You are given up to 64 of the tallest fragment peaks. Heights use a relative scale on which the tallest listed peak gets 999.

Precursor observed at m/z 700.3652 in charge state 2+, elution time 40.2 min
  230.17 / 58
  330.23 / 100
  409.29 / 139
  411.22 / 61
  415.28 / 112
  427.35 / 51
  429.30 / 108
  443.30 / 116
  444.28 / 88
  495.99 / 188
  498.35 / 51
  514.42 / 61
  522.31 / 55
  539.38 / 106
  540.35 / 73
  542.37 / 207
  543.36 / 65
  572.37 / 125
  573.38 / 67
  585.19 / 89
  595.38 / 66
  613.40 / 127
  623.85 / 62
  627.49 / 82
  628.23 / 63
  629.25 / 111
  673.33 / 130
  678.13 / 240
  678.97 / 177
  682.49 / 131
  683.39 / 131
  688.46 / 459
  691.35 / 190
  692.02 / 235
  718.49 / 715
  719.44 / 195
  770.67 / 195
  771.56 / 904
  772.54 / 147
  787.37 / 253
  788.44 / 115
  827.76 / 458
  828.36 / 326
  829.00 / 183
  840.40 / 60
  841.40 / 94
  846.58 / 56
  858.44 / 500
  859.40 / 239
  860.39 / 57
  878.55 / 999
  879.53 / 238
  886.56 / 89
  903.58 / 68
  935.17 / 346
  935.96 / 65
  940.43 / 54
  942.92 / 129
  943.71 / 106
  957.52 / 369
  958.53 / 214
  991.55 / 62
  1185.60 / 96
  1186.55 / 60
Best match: ITDIVANTYYAR, probability 0.99
Mods: none
Elemental formula: C63H98N16O20
Cleavages seen: 8 of 11
From protein: Uncharacterized protein (CHLRE_16g688302v5, A8JAH7)
Residues: 160-171
Taxon: Chlamydomonas reinhardtii
Fragment annotation:
  230.17 / 58 (unknown)
  330.23 / 100 (b3)
  409.29 / 139 (y3)
  411.22 / 61 (unknown)
  415.28 / 112 (a4)
  427.35 / 51 (unknown)
  429.30 / 108 (unknown)
  443.30 / 116 (b4)
  444.28 / 88 (unknown)
  495.99 / 188 (unknown)
  498.35 / 51 (unknown)
  514.42 / 61 (a5)
  522.31 / 55 (unknown)
  539.38 / 106 (unknown)
  540.35 / 73 (unknown)
  542.37 / 207 (b5)
  543.36 / 65 (b5+i)
  572.37 / 125 (y4)
  573.38 / 67 (unknown)
  585.19 / 89 (unknown)
  595.38 / 66 (b6-H2O)
  613.40 / 127 (b6)
  623.85 / 62 (unknown)
  627.49 / 82 (unknown)
  628.23 / 63 (unknown)
  629.25 / 111 (unknown)
  673.33 / 130 (y5)
  678.13 / 240 (unknown)
  678.97 / 177 (unknown)
  682.49 / 131 (unknown)
  683.39 / 131 (unknown)
  688.46 / 459 (unknown)
  691.35 / 190 (precursor-H2O²⁺)
  692.02 / 235 (unknown)
  718.49 / 715 (unknown)
  719.44 / 195 (unknown)
  770.67 / 195 (unknown)
  771.56 / 904 (unknown)
  772.54 / 147 (unknown)
  787.37 / 253 (y6)
  788.44 / 115 (y6+i)
  827.76 / 458 (unknown)
  828.36 / 326 (b8)
  829.00 / 183 (unknown)
  840.40 / 60 (y7-H2O)
  841.40 / 94 (y7-NH3)
  846.58 / 56 (unknown)
  858.44 / 500 (y7)
  859.40 / 239 (y7+i)
  860.39 / 57 (unknown)
  878.55 / 999 (unknown)
  879.53 / 238 (unknown)
  886.56 / 89 (unknown)
  903.58 / 68 (unknown)
  935.17 / 346 (unknown)
  935.96 / 65 (unknown)
  940.43 / 54 (y8-NH3)
  942.92 / 129 (unknown)
  943.71 / 106 (unknown)
  957.52 / 369 (y8)
  958.53 / 214 (y8+i)
  991.55 / 62 (b9)
  1185.60 / 96 (y10)
  1186.55 / 60 (y10+i)

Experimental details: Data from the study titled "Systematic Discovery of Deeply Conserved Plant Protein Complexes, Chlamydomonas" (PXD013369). Species: Chlamydomonas reinhardtii. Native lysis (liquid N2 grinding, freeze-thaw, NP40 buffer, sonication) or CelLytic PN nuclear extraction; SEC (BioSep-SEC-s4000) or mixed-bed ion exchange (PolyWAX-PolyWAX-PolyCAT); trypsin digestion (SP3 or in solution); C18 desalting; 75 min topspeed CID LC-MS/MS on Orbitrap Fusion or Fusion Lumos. Digestion enzyme: trypsin. How were the ions fragmented? By CID. The fragment scans are low resolution (about ±0.5 m/z).